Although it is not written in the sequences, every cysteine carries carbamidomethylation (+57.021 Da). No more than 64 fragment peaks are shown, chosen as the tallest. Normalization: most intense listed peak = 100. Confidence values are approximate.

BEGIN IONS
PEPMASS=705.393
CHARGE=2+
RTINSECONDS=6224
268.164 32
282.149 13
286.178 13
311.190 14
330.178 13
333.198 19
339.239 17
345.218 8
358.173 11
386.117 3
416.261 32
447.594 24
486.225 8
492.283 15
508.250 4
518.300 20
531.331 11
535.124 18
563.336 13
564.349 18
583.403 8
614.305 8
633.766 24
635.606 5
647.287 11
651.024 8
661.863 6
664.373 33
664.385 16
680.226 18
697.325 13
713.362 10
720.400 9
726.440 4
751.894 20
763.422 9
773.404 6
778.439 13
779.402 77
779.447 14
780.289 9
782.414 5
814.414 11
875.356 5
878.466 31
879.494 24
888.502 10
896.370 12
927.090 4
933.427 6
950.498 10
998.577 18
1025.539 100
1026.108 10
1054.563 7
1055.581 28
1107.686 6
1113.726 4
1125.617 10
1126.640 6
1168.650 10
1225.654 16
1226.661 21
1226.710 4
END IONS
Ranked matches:
1) IATVFVDTFAVAR - 99%
Modified residues: none | Explained intensity: 38% | Cleavages seen: 9 of 12 | Observed mass: 1408.771 Da | Order taken from the database: I1-A2, V11-R13
Peak labels: 1025.539 [y9] | 779.402 [y7] | 664.373 [y6] | 268.164 [b3-H2O] | 416.261 [y4] | 878.466 [y8] | 1226.661 [y11+i] | 1225.654 [y11] | 563.336 [y5] | 286.178 [b3] | 345.218 [y3]

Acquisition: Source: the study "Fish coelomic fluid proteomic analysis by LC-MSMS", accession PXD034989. Digest: trypsin. Which instrument? timsTOF Pro.